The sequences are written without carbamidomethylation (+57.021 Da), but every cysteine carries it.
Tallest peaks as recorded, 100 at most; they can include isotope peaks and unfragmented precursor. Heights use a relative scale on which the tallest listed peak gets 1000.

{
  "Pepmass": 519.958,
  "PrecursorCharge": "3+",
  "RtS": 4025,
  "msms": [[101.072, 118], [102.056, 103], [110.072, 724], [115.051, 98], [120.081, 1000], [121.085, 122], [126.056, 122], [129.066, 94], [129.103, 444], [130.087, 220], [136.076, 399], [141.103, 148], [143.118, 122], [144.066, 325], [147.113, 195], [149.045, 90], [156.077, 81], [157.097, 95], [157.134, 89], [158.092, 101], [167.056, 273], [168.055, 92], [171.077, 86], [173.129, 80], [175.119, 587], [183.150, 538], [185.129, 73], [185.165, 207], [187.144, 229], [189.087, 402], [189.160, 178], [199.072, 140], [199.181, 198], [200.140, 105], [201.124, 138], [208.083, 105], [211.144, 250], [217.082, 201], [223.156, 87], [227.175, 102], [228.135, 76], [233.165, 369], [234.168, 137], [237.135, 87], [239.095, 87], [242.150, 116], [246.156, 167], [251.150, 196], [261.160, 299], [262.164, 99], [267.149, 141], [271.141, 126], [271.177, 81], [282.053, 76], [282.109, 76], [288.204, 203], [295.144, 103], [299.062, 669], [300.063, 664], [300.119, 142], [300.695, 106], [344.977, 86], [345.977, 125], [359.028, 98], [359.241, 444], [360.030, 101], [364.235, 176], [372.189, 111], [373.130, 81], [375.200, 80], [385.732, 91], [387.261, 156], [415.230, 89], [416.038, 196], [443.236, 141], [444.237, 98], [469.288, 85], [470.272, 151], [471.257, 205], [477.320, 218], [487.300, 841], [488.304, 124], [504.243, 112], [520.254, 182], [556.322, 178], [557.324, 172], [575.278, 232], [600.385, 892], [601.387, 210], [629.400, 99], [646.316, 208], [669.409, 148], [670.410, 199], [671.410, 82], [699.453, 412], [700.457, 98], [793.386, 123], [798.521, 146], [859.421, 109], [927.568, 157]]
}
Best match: DTTAK(gg)EVVIQAIR [0.99]
Formula: C66H116N20O23
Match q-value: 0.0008
From protein: Rap guanine nucleotide exchange factor 2 (RAPGEF2, Q9Y4G8)
Residues: 627-639
Ions assigned: [(600.39, "y5"), (487.30, "y4"), (175.12, "y1"), (359.24, "y3"), (699.45, "y6"), (189.09, "a2"), (601.39, "y5 isotope"), (471.26, "int. K(gg)EV"), (288.20, "y2"), (217.08, "b2"), (927.57, "y8"), (470.27, "y4-17"), (798.52, "y7"), (300.12, "b3-18"), (199.07, "b2-18"), (488.30, "y4 isotope"), (101.07, "imm(Q)"), (859.42, "b7"), (300.70, "y5^2+"), (102.06, "imm(E)"), (158.09, "y1-17"), (700.46, "y6 isotope"), (415.23, "int. TAK(gg)"), (469.29, "y4-18"), (271.18, "y2-17")]

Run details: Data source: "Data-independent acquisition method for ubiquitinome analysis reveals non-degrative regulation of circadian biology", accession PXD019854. The analysed material came from Homo sapiens. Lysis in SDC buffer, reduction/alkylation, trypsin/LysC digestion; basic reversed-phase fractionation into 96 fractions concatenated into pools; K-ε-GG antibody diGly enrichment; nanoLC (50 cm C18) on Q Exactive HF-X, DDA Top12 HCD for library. Sample details: strain: U2OS; material: cells; treatment: MG132 (proteasome inhibitor); dose: 10 µM; time: 4 h; medium: DMEM with 10% fetal bovine serum; extract: diGly (K-ε-GG) antibody enrichment; fraction: pool P2. Digestion enzyme: trypsin. Fragmentation type: HCD.